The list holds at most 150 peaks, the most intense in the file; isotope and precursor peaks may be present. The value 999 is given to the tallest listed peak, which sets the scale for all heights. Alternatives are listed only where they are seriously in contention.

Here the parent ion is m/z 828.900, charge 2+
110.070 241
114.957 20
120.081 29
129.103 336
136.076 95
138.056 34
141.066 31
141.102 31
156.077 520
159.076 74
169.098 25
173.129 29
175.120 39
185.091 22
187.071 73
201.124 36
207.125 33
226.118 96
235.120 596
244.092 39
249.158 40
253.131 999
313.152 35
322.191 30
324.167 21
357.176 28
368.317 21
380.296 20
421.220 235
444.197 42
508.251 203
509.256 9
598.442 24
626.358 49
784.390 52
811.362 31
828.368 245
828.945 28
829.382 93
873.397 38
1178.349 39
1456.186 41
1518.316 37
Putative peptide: GESDKNEIYLSPAPH (0.99)
Modifications: none
Theoretical neutral mass: 1655.7791 Da
Backbone bonds with an ion: 7 of 14
Protein match: Ion-translocating oxidoreductase complex subunit D (rnfD, A0AA87NS47)
Measured neutral mass: 1655.785 Da
Peptide ends: one end was not made by the enzyme
Order not fixed by the main ion series: G1-E2, S3-I8, Y9-L10
Marked peaks: 253.13 = y2; 235.12 = y2-H2O; 156.08 = y1; 110.07 = imm. H; 421.22 = y4; 508.25 = y5; 136.08 = imm. Y; 159.08 = a2; 187.07 = b2; 244.09 = int(NE); 873.40 = b8; 201.12 = int(LS); 141.10 = int(PA-CO); 173.13 = int(LS-CO); 357.18 = int(NEI); 169.10 = int(PA); 185.09 = int(SP); 324.17 = y3; 509.26 = y5 isotope

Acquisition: Sample details: material: cell pellet. Enzyme: trypsin. The instrument used was Q Exactive.